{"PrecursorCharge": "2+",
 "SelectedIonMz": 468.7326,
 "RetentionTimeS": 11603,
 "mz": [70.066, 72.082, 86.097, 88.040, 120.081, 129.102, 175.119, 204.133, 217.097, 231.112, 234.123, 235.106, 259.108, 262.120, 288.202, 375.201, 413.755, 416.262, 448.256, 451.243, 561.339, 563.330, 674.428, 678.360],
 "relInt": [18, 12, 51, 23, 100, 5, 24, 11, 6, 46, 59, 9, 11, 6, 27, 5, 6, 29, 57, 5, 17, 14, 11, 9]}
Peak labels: 175.119 y1 | 288.202 y2 | 416.262 y3 | 563.330 y4 | 678.360 y5 | 259.108 b2 | 231.112 a2 | 86.097 imm. L/I | 88.040 imm. D | 120.081 imm. F
Call: [-17.0265]-QFDFQLR
Match probability: 99%
PTMs: cyclisation to pyroglutamate on the N-terminus | Monoisotopic mass: 935.4501 Da | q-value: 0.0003 | Source protein: Ornithine carbamoyltransferase (argF, Q88NX4) | Protein positions: 173-179 | Species: Pseudomonas putida | Order not fixed by the main ion series: Q1-F2
Likely also present: NFLLPFGK [z=2] - 204.133 y2 | 262.120 b2 | 375.201 b3 | 448.256 y4 | 561.339 y5 | 674.428 y6

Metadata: The origin of the sample is Pseudomonas putida KT2440. Sample details: strain: PaW85 (KT2440 isogenic); material: whole cells; genotype: truA deletion; medium: M9 glucose + casamino acids; time: mid-log phase. Digestion enzyme: trypsin. The measurements were made on LTQ Orbitrap XL.